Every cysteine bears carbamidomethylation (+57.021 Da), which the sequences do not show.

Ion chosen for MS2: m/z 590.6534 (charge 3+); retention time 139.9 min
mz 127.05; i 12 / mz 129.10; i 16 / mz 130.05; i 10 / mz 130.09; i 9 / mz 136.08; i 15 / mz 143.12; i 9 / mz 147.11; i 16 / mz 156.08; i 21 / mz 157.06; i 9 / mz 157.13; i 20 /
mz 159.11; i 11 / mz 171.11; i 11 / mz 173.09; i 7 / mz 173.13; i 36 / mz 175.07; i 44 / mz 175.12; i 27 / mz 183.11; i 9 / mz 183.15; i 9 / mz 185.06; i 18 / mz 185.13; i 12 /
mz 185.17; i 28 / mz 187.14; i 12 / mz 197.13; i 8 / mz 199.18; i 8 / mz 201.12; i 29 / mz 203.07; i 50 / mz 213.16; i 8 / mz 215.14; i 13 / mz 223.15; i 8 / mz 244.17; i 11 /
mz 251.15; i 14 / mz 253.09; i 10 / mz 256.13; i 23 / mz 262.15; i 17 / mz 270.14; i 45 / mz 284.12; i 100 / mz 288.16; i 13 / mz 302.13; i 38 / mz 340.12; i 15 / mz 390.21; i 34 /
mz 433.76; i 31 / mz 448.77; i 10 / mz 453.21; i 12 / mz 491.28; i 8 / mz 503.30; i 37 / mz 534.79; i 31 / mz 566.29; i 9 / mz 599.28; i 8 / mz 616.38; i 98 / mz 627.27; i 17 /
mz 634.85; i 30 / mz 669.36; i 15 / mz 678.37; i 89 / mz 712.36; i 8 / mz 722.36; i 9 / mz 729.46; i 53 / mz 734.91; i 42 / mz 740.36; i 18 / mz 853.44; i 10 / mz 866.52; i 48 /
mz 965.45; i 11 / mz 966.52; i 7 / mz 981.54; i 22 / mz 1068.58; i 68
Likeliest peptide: DSVISSISDHILIQSR
Posterior probability: 99%
Chemical formula: C75H128N22O27; Backbone bonds with an ion: 13 of 15; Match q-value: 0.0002; Source protein: DUF19 domain-containing protein (CELE_T19B10.2, Q22562); Position in protein: 163-178; Species: Caenorhabditis elegans; Precursor neutral mass: 1768.938 Da; Order not shown by the fragments: D1-S2, S6-I7
Fragment ions: int IS-CO 173.13, a2 175.07, y1 175.12, int IS-H2O 183.11, b2-H2O 185.06, int VI-CO 185.17, int IS 201.12, b2 203.07, int VI 213.16, int HI-CO 223.15, int HI 251.15, int DH 253.09, y2 262.15, int ISS-H2O 270.14, b3-H2O 284.12, int ISS 288.16, b3 302.13, int SDH 340.12, y3 390.21, y7^2+ 433.76, int ISDH 453.21, y8^2+ 491.28, y4 503.30, y9^2+ 534.79, y5 616.38, y11^2+ 634.85, y12-H2O^2+ 669.36, y12^2+ 678.37, y6 729.46, y13^2+ 734.91, y7 866.52, y8 981.54, y9 1068.58

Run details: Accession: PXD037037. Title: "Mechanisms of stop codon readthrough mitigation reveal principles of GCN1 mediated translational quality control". Species listed for the study: Caenorhabditis elegans and Homo sapiens. Enzyme used for proteolysis: trypsin. Peptides were fragmented with HCD and the spectra were recorded on Q Exactive HF.